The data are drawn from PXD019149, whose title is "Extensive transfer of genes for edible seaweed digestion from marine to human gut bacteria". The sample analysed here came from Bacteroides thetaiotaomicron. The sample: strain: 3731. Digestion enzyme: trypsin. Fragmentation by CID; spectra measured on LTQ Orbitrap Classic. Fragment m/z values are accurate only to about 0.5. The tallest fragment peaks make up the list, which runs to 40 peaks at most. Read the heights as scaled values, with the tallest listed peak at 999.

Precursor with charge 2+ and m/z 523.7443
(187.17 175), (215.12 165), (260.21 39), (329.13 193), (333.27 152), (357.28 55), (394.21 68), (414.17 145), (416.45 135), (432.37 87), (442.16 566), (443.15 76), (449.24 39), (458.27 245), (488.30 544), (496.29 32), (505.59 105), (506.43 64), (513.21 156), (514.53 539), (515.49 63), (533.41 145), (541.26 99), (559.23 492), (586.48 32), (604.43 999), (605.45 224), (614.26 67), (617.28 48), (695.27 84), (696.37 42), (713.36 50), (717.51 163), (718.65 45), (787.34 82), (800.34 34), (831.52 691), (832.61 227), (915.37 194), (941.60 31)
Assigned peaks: 260.21 (y2 +QI) | 488.30 (y4 +PM) | 617.28 (y5 +E) | 329.13 (b3 +EQA) | 559.23 (b5 +TE) | 787.34 (b7 +PM) | 915.37 (b8 +Q) | 541.26 (b5-H2O) | 514.53 (precursor-H2O^2+)
Top candidate: EQATEPMQI - 0.99
Formula: C43H71N11O17S
Theoretical neutral mass: 1045.4750 Da
Matched intensity: 30%
Bonds covered: 5 of 8
From protein: DNA-binding protein (BatF92_21130, A0A0P0F5E1)
Organism: Bacteroides thetaiotaomicron
Neutral mass: 1045.474 Da